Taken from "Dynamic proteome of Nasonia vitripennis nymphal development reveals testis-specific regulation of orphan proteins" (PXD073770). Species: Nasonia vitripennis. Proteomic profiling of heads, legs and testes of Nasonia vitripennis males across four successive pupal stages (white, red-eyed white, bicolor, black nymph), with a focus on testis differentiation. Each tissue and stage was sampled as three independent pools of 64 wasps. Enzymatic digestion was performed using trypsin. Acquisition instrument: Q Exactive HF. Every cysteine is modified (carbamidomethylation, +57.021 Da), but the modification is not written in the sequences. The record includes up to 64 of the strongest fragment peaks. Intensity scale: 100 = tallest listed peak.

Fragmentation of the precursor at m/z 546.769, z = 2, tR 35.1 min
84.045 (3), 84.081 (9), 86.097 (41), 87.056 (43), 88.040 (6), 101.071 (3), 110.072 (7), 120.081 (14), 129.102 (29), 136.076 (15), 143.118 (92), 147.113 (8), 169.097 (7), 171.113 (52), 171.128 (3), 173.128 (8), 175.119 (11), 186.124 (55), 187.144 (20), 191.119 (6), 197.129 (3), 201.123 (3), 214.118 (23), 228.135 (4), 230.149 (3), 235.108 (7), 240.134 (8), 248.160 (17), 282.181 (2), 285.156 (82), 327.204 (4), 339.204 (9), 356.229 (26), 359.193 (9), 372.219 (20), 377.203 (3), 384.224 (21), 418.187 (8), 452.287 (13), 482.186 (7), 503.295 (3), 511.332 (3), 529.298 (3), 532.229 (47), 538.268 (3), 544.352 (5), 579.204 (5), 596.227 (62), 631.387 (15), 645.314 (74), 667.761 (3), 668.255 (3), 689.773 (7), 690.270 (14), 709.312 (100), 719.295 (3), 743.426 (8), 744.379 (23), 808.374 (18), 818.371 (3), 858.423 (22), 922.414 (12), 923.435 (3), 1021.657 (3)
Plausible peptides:
1) GLNVINCM[+15.9949]R - 0.99
PTMs: oxidation on M8 | Elemental formula: C43H77N15O14S2 | Matched intensity: 72% | Backbone bonds with an ion: 6 of 8 | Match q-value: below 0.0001 | Source protein: Uncharacterized protein (A0A7M7Q3P4) | Species: Nasonia vitripennis | Precursor neutral mass: 1091.523 Da
Annotated peaks: 175.119 -> y1 | 482.186 -> y3 | 596.227 -> y4 | 709.312 -> y5 | 808.374 -> y6 | 171.113 -> b2 | 285.156 -> b3 | 384.224 -> b4 | 418.187 -> y3-CH4SO | 532.229 -> y4-CH4SO | 579.204 -> y4-NH3 | 645.314 -> y5-CH4SO | 744.379 -> y6-CH4SO | 858.423 -> y7-CH4SO | 143.118 -> a2 | 356.229 -> a4 | 186.124 -> internal NV-CO | 214.118 -> internal NV | 228.135 -> internal LN | 327.204 -> internal LNV | 86.097 -> immonium L/I | 87.056 -> immonium N